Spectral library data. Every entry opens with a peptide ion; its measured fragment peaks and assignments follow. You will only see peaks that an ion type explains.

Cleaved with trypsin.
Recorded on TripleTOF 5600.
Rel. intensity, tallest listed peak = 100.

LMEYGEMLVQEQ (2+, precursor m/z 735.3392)
130.049 Th / 36 <y1-17>
147.076 Th / 40 <y1>
217.139 Th / 23 <a2>
245.128 Th / 33 <b2>
258.111 Th / 87 <y2-18>
276.114 Th / 32 <y2>
374.176 Th / 31 <b3>
386.164 Th / 58 <y3-18>
387.155 Th / 31 <y3-17>
404.176 Th / 72 <y3>
486.219 Th / 16 <y4-17>
503.247 Th / 61 <y4>
616.332 Th / 32 <y5>
705.289 Th / 17 <b6-18>
723.305 Th / 43 <b6>
726.326 Th / 20 <precursor-18^2+>
747.376 Th / 34 <y6>
854.333 Th / 60 <b7>
949.410 Th / 16 <b8-18>
967.430 Th / 64 <b8>
1066.498 Th / 100 <b9>
1194.564 Th / 45 <b10>
1323.605 Th / 31 <b11>
Match probability: 0.99

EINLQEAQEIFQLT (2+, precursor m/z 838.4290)
120.081 Th / 18 <immonium F>
215.139 Th / 14 <a2>
233.150 Th / 29 <y2>
276.135 Th / 62 <int(FQ)>
329.147 Th / 14 <int(QEA)>
339.165 Th / 34 <b3-18>
343.198 Th / 14 <y3-18>
357.177 Th / 30 <b3>
361.207 Th / 26 <y3>
389.219 Th / 30 <int(IFQ)>
452.248 Th / 22 <b4-18>
470.262 Th / 28 <b4>
508.277 Th / 34 <y4>
518.263 Th / 13 <int(QEIF)>
598.323 Th / 31 <b5>
709.351 Th / 16 <b6-18>
710.339 Th / 16 <b6-17>
727.361 Th / 43 <b6>
750.406 Th / 22 <y6>
780.385 Th / 20 <b7-18>
798.401 Th / 32 <b7>
878.465 Th / 13 <y7>
926.458 Th / 37 <b8>
949.502 Th / 20 <y8>
1037.493 Th / 13 <b9-18>
1038.482 Th / 22 <b9-17>
1055.503 Th / 85 <b9>
1078.537 Th / 12 <y9>
1150.573 Th / 13 <b10-18>
1151.557 Th / 21 <b10-17>
1168.584 Th / 100 <b10>
1169.597 Th / 26 <b10 isotope>
1315.648 Th / 34 <b11>
1443.709 Th / 69 <b12>
1556.802 Th / 60 <b13>
1675.858 Th / 85 <precursor>
Match probability: 0.99